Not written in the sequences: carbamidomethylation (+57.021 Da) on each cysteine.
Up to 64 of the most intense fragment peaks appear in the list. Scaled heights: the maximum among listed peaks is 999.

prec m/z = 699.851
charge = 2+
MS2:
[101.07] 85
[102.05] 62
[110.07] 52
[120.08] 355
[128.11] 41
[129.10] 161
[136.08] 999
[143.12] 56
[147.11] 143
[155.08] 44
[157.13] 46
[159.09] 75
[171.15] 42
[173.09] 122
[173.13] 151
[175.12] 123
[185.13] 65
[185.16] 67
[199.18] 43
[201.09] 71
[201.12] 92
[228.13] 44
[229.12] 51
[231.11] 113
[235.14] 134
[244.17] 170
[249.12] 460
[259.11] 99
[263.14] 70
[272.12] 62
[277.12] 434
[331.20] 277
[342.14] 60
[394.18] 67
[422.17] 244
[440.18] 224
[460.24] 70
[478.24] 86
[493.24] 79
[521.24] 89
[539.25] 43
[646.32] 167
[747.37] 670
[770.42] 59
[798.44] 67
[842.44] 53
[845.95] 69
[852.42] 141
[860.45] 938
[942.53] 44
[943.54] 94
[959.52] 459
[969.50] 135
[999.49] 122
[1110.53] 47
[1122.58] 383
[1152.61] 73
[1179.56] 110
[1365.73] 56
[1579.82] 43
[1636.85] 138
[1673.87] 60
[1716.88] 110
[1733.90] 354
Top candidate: EFYVITWESPK, high
Modified residues: none
Chemical formula: C68H95N13O19
Intensity explained: 67%
Peptide ends: one end was not made by the enzyme
Interpreted peaks: 102.05 a1 | 120.08 immonium F | 129.10 y1-H2O | 136.08 immonium Y | 147.11 y1 | 159.09 immonium W | 235.14 internal YV-CO | 244.17 y2 | 249.12 a2 | 259.11 b2-H2O | 263.14 internal YV | 277.12 b2 | 331.20 y3 | 422.17 b3-H2O | 440.18 b3 | 460.24 y4 | 521.24 b4-H2O | 539.25 b4 | 646.32 y5 | 747.37 y6 | 842.44 y7-H2O | 860.45 y7 | 959.52 y8 | 1122.58 y9

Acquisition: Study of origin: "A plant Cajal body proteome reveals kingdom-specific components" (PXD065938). The sample derives from Nicotiana benthamiana. The study isolates plant Cajal bodies from Nicotiana benthamiana leaves by fluorescence-activated nuclei and particle sorting of coilin-GFP-labelled particles and profiles them by label-free proteomics against nuclear input and negative-control samples. TurboID proximity labelling with Cajal body proteins as baits, against free TurboID, complements the isolated proteome. The deposited runs are search-engine peak list partitions, each pooling spectra from all samples of one experiment. The proteins had been digested by trypsin. Where isotope peaks gave a fragment's charge, it was converted to its singly charged m/z.